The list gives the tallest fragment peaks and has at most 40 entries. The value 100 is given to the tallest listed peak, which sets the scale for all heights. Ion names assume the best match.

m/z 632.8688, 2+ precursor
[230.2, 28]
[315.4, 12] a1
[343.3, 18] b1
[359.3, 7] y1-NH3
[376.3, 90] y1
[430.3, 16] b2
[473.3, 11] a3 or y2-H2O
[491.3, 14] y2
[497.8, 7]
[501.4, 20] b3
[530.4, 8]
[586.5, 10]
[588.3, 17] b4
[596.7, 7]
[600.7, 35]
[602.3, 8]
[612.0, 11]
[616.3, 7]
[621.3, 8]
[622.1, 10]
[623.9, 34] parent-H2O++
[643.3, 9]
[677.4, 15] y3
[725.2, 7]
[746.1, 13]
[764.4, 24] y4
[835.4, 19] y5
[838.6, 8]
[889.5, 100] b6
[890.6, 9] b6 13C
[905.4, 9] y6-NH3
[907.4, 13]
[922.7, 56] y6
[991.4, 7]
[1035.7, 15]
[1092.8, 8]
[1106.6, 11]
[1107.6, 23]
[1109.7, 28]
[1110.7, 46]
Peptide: (tmt)-LSASWDK(tmt)
Match probability: 99%
Molecular formula: C52[13C]8H95N11[15N]2O16 | Calculated mass: 1263.7229 Da | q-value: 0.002 | Organism: Paratrimastix pyriformis | Measured neutral mass: 1263.723 Da

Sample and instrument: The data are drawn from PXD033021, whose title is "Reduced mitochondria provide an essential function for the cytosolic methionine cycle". The sample was taken from Paratrimastix pyriformis. Sample conditions: material: cells; tmt channels: differential centrifugation subcellular fractions (LOPIT). Digestion of the proteins employed trypsin. Recorded with CID fragmentation (instrument: Orbitrap Fusion). The fragment scans are low resolution (about ±0.5 m/z).